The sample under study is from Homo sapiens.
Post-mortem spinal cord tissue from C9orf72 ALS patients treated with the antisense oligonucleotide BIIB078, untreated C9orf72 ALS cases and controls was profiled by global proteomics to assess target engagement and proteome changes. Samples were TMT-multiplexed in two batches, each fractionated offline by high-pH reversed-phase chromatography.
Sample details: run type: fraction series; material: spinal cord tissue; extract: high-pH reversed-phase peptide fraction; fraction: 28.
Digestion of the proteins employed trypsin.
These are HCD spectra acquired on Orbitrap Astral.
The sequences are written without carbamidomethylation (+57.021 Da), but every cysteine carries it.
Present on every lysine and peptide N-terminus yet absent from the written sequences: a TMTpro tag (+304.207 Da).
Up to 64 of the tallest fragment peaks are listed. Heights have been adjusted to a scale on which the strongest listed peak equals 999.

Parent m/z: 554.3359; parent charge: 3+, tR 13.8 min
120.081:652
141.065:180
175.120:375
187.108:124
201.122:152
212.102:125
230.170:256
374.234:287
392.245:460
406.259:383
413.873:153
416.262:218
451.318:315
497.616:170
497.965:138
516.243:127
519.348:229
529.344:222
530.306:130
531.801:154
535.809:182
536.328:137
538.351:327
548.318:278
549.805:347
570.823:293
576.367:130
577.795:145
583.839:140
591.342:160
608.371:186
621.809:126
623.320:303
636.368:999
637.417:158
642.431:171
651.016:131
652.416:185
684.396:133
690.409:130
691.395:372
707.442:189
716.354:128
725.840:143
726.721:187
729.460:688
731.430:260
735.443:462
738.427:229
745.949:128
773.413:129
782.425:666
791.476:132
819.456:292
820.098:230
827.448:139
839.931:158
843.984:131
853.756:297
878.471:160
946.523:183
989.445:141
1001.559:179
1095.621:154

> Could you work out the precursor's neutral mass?
The m/z less the proton mass (1.00728), all multiplied by 3, is 1659.986 Da.

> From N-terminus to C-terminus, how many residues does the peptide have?
The peptide is 13 residues long.

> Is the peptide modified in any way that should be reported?
None to report.

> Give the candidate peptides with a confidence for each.
TLGDQLSLLLGAR
Estimated probability: 99%

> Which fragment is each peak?
- y_1, 175.120
- b_1, 406.259
- y_4, 416.262
- b_2, 519.348
- y_5, 529.344
- b_3, 576.367
- y_6, 642.431
- b_4, 691.395
- y_7, 729.460
- b_5, 819.456
- b_7-H2O, 1001.559

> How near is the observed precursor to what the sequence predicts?
By calculation the m/z is 554.3354, which means an error of +0.9 ppm.

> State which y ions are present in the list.
y1, y4, y5, y6 and y7.

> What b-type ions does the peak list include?
b1, b2, b3, b4 and b5.